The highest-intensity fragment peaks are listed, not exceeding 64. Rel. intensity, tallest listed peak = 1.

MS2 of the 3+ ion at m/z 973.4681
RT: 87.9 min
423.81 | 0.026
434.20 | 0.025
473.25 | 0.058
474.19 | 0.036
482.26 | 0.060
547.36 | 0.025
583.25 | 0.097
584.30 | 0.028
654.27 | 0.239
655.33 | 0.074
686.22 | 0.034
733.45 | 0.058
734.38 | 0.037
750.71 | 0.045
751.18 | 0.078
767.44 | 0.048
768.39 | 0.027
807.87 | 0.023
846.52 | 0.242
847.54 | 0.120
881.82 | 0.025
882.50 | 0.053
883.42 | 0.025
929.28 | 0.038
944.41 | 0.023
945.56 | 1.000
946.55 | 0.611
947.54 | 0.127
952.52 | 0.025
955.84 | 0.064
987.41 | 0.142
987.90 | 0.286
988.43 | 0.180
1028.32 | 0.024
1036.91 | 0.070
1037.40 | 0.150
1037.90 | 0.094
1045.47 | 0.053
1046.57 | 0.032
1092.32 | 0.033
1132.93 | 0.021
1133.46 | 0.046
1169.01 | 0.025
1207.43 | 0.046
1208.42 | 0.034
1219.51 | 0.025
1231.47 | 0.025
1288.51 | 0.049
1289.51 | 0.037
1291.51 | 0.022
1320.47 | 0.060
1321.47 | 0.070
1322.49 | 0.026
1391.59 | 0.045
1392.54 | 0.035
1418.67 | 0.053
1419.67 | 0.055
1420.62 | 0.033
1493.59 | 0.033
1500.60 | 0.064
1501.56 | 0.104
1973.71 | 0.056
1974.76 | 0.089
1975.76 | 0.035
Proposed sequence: (+304.21)-EIWIVPDM(+15.99)NPDGGEYDIATGSYR
Probability correct: 0.99
PTMs: a TMTpro tag on the N-terminus and oxidation on M8
Molecular formula: C123[13C]7H193N29[15N]2O43S
Mass error: +2.1 ppm
Explained intensity: 66%
Protein: Zinc carboxypeptidase (KY5_5133c, A0A291QEK4)
Position in protein: 222-244
Species: Streptomyces formicae
Neutral mass: 2917.382 Da
Fragment matches: 434.20 b1, 482.26 y4, 547.36 b2, 583.25 y5, 584.30 y5 iso1, 654.27 y6, 655.33 y6 iso1, 733.45 b3, 767.44 y7, 768.39 y7 iso1, 807.87 y15^2, 846.52 b4, 847.54 b4 iso1, 881.82 y16^2, 882.50 y8, 883.42 y8 iso1, 945.56 b5, 946.55 b5 iso1, 987.90 y18^2, 1037.40 y19^2, 1045.47 y9, 1046.57 y9 iso1, 1132.93 b17^2, 1231.47 y11, 1288.51 y12, 1289.51 y12 iso1, 1418.67 b9, 1419.67 b9 iso1, 1500.60 y14, 1973.71 y18

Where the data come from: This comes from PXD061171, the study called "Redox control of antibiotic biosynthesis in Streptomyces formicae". Sample from Streptomyces formicae. Experimental condition: material: whole-cell biomass; medium: SFM agar; time: 5 days growth. Cleaved with trypsin. Mass spectrometer: Orbitrap Eclipse. Fragmentation method: CID. MS2 resolution: low (0.5 m/z tolerance).